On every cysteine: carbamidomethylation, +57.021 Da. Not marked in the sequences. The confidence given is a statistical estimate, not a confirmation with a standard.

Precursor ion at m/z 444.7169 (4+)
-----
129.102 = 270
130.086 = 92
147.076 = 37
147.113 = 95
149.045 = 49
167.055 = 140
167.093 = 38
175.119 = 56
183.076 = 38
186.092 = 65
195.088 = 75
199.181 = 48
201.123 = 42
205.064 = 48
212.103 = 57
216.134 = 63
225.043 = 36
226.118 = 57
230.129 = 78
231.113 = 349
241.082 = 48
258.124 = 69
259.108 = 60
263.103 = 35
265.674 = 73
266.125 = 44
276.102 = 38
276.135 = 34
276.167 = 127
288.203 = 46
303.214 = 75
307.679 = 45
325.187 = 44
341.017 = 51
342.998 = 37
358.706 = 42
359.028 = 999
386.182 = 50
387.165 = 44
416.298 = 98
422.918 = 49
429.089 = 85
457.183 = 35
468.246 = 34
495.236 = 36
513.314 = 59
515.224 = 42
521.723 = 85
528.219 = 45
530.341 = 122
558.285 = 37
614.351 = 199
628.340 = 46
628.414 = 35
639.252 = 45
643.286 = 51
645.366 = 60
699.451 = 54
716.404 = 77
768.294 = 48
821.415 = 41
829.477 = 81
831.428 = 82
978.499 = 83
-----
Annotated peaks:
- 147.113: y1 +K
- 303.214: y2 +R
- 416.298: y3 +I
- 530.341: y4 +N
- 265.674: y4^2+
- 645.366: y5 +D
- 716.404: y6 +A
- 358.706: y6^2+
- 831.428: y7 +D
- 978.499: y8 +F
- 558.285: y9^2+ +H
- 276.135: b2 +QF
- 129.102: y1-H2O
- 130.086: y1-NH3
- 513.314: y4-NH3
- 628.340: y5-NH3
- 258.124: b2-H2O
- 259.108: b2-NH3
- 386.182: b3-H2O
- 387.165: b3-NH3
- 515.224: b4-H2O
- 643.286: b6-H2O
- 521.723: b9-H2O^2+
- 266.125: int AGH
- 457.183: int GHFD
Putative peptide: QFQEAGHFDADNIRK (near certain)
Mods: none | Cleavages seen: 10 of 14 | Source protein: Spectrin alpha chain, non-erythrocytic 1 (sptan1, A0A8C4ER16)

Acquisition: The biological material was derived from Dicentrarchus labrax. Cleavage enzyme: trypsin. The measurements were made on Q Exactive.